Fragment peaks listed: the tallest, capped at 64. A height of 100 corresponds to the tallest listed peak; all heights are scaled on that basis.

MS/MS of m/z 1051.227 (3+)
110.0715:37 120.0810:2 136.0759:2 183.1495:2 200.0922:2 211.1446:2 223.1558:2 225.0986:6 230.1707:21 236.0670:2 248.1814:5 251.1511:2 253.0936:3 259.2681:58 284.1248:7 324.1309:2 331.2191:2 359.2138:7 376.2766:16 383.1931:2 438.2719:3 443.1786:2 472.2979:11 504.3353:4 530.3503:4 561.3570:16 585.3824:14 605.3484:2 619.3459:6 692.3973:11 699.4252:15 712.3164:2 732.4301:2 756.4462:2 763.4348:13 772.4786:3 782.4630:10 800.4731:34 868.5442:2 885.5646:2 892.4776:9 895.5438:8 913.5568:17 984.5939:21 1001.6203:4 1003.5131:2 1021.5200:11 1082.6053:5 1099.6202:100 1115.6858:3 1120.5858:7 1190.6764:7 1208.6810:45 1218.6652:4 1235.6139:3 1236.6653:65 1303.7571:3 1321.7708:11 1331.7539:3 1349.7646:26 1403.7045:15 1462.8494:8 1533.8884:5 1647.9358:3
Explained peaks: {"376.2766": "y1", "504.3353": "y2", "561.3570": "y3", "692.3973": "y4", "763.4348": "y5", "892.4776": "y6", "1021.5200": "y7", "1120.5858": "y8", "1235.6139": "y9", "1403.7045": "y11", "359.2138": "b1", "472.2979": "b2", "585.3824": "b3", "699.4252": "b4", "800.4731": "b5", "913.5568": "b6", "984.5939": "b7", "1099.6202": "b8", "1349.7646": "b10", "1462.8494": "b11", "1533.8884": "b12", "1647.9358": "b13", "1003.5131": "y7-H2O", "782.4630": "b5-H2O", "895.5438": "b6-H2O", "1218.6652": "b9-H2O", "1331.7539": "b10-H2O", "331.2191": "a1", "772.4786": "a5", "885.5646": "a6", "1321.7708": "a10", "223.1558": "internal HL-CO", "225.0986": "internal DH-CO", "251.1511": "internal HL", "253.0936": "internal DH", "284.1248": "internal PAD", "324.1309": "internal ADH", "383.1931": "internal PADV", "110.0715": "imm H", "230.1707": "tag ion"}
Peptide: (+229.16)-ELLNTLADHLLANTPADVEEAMGQK(+229.16) (0.99)
Modifications: a TMT 6/10/11-plex tag on the N-terminus and a TMT 6/10/11-plex tag on K25; Chemical formula: C131[13C]8H229N33[15N]2O45S; Monoisotopic mass: 3150.6637 Da; Intensity explained: 68%; Backbone bonds with an ion: 22 of 24; Source protein: Elongation factor Ts (tsf, P80700); Neutral mass: 3150.659 Da

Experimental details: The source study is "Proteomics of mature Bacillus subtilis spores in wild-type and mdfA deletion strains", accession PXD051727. Origin (species): Bacillus subtilis PY79. Sample conditions: strain: PY79; material: mature spores; extract: high pH reversed-phase peptide fraction; fraction: 5. Cleaved with trypsin. Measured on Orbitrap Fusion.